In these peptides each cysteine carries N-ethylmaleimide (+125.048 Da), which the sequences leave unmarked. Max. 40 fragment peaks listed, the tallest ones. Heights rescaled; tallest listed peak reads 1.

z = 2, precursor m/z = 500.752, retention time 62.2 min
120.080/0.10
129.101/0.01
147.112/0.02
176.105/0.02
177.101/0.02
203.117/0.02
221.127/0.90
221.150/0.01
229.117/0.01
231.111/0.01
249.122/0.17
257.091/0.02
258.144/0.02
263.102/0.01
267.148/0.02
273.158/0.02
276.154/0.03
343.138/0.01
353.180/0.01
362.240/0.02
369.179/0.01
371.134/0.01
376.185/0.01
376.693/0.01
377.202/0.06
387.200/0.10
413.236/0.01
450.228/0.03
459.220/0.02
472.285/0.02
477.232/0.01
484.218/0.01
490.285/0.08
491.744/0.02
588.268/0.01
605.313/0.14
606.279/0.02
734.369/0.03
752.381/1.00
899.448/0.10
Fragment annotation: 147.112 -> y1 +K, 276.154 -> y2 +E, 377.202 -> y3 +T, 490.285 -> y4 +L, 605.313 -> y5 +D, 752.381 -> y6 +F, 376.693 -> y6 2+, 899.448 -> y7 +F, 450.228 -> y7 2+, 249.122 -> b2 +TF, 129.101 -> y1-H2O, 258.144 -> y2-H2O, 734.369 -> y6-H2O, 231.111 -> b2-H2O, 221.127 -> a2, 491.744 -> parent-H2O 2+, 229.117 -> internal DL, 263.102 -> internal FD, 376.185 -> internal FDL, 477.232 -> internal FDLT, 120.080 -> imm(F)
Suggested sequence: TFFDLTEK
Match probability: 0.99
Mods: none; Elemental formula: C47H69N9O15; Calculated monoisotopic mass: 999.4913 Da; Bond coverage: 7 of 7; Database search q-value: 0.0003; Order not shown by the fragments: none

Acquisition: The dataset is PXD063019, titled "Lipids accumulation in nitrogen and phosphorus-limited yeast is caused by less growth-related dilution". The study's record names Yarrowia lipolytica and Rhodotorula toruloides. Sample conditions: strain: IFO0880; material: cells; method: label-free data-dependent acquisition, Orbitrap Fusion Lumos. Enzyme: trypsin. Fragmentation used: HCD.